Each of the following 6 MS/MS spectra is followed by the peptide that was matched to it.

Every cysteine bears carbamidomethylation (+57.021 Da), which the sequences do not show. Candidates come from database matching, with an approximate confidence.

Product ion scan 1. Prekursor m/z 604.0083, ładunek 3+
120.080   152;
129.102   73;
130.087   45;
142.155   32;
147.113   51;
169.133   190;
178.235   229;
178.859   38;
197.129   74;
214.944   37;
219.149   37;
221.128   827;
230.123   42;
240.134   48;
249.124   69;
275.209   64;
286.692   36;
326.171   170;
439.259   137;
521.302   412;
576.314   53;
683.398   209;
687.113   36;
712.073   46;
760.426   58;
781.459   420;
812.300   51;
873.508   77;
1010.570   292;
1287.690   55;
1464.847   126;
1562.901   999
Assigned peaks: 147.113 -> y1; 275.209 -> y2; 760.426 -> y6; 873.508 -> y7; 1010.570 -> y8; 683.398 -> y11++; 1464.847 -> y12; 781.459 -> y13++; 521.302 -> y13+++; 249.124 -> b2; 129.102 -> y1-H2O; 130.087 -> y1-NH3; 221.128 -> a2; 169.133 -> internal-PV-CO; 197.129 -> internal-PV; 326.171 -> internal-PVE; 439.259 -> internal-PVEI; 120.080 -> imm. F
Peptide call: TFPVEILHLEDIQKK, high, 99%

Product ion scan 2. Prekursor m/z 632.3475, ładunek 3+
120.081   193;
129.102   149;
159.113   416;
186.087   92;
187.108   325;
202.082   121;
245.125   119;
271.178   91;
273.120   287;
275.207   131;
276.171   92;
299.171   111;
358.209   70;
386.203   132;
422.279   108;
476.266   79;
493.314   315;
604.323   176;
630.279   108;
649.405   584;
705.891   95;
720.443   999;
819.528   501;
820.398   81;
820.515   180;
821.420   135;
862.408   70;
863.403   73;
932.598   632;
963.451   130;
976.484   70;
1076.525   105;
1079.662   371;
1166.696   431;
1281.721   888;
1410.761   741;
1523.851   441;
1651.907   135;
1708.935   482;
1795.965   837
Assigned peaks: 275.207 -> y2; 422.279 -> y3; 493.314 -> y4; 649.405 -> y6; 720.443 -> y7; 932.598 -> y9; 1079.662 -> y10; 1166.696 -> y11; 1281.721 -> y12; 1410.761 -> y13; 705.891 -> y13++; 1523.851 -> y14; 1651.907 -> y16; 1708.935 -> y17; 1795.965 -> y18; 187.108 -> b2; 963.451 -> b10; 1076.525 -> b11; 129.102 -> y1-H2O; 159.113 -> a2; 186.087 -> internal-GGA; 202.082 -> internal-SGG; 273.120 -> internal-SGGA; 276.171 -> internal-FK; 299.171 -> internal-GGAL; 120.081 -> imm. F
Peptide call: VSGGALEDSFLVAGVAFKK, high, 99%

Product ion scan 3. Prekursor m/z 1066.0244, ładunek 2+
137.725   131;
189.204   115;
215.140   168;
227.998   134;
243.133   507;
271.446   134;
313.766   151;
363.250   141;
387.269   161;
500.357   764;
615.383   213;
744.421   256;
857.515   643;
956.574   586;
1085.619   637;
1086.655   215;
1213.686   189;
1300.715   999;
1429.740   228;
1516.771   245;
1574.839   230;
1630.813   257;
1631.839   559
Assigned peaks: 387.269 -> y3; 500.357 -> y4; 615.383 -> y5; 744.421 -> y6; 857.515 -> y7; 956.574 -> y8; 1085.619 -> y9; 1213.686 -> y10; 1300.715 -> y11; 1429.740 -> y12; 1516.771 -> y13; 1630.813 -> y15; 243.133 -> b2; 215.140 -> a2
Peptide call: LEEEGGSESQEVLEDILVR, high, 99%

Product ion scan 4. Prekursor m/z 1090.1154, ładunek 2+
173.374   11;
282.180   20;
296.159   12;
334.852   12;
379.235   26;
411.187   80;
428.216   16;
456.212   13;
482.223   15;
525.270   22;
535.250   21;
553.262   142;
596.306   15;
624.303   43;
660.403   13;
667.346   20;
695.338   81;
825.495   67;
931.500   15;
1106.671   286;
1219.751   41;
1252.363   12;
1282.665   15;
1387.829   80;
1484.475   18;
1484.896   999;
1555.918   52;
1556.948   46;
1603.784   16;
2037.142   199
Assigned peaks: 825.495 -> y8; 1106.671 -> y11; 1219.751 -> y12; 1387.829 -> y14; 1484.896 -> y15; 1555.918 -> y16; 2037.142 -> y21; 553.262 -> b6; 624.303 -> b7; 695.338 -> b8; 535.250 -> b6-H2O; 525.270 -> a6; 596.306 -> a7; 667.346 -> a8; 282.180 -> internal-PAL; 296.159 -> internal-PPT; 379.235 -> internal-PPAL; 411.187 -> internal-PPTD; 456.212 -> internal-PTDAA; 482.223 -> internal-PPTDA
Peptide call: AAPPTDAAPPALPALPALQLGAR, fairly high, 90%

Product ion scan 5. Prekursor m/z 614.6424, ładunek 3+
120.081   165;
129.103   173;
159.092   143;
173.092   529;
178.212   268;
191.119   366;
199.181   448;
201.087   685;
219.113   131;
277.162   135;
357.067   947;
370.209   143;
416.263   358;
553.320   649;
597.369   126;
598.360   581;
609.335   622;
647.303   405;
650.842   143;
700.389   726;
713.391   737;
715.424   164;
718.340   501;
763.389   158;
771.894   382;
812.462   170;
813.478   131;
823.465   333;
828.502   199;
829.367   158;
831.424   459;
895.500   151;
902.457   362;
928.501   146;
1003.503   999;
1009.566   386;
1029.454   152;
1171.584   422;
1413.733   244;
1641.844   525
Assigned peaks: 416.263 -> y3; 553.320 -> y4; 277.162 -> y4++; 700.389 -> y5; 813.478 -> y6; 928.501 -> y7; 1171.584 -> y9; 1413.733 -> y11; 771.894 -> y12++; 1641.844 -> y13; 201.087 -> b2; 1029.454 -> b9; 173.092 -> a2; 120.081 -> imm. F
Peptide call: AEVENKDQDIFHLQR, high, 99%

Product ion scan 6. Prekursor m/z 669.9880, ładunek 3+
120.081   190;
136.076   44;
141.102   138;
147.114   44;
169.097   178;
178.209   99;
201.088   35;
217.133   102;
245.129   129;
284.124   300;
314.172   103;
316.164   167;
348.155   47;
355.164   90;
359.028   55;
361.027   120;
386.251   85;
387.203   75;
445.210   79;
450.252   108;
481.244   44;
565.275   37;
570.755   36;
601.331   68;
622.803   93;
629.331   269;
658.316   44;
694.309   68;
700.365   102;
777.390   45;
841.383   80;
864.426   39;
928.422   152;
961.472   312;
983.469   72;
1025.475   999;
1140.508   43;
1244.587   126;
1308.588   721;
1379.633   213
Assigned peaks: 147.114 -> y1; 450.252 -> y3; 565.275 -> y4; 694.309 -> y5; 841.383 -> y6; 928.422 -> y7; 1025.475 -> y8; 1140.508 -> y9; 570.755 -> y9++; 1308.588 -> y11; 1379.633 -> y12; 169.097 -> b2; 316.164 -> b3; 387.203 -> b4; 629.331 -> b6; 700.365 -> b7; 983.469 -> b10; 386.251 -> y3-CH4SO; 777.390 -> y6-CH4SO; 864.426 -> y7-CH4SO; 961.472 -> y8-CH4SO; 1244.587 -> y11-CH4SO; 141.102 -> a2; 601.331 -> a6; 201.088 -> internal-AE; 217.133 -> internal-PF-CO; 245.129 -> internal-PF; 284.124 -> internal-PAD; 314.172 -> internal-AEL; 348.155 -> internal-FAE; 355.164 -> internal-APAD; 445.210 -> internal-PFAE; 120.081 -> imm. F
Peptide call: APFAELAPADPSFEDM(+15.99)RK, high, 99%

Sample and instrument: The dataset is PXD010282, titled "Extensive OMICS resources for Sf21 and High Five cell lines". Species listed for the study: Spodoptera frugiperda and Trichoplusia ni. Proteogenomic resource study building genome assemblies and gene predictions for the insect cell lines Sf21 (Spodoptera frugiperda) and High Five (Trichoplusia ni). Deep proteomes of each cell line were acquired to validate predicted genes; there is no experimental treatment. The proteins had been digested by trypsin. Processing: isotope clusters collapsed and converted to charge 1; other peaks left as measured.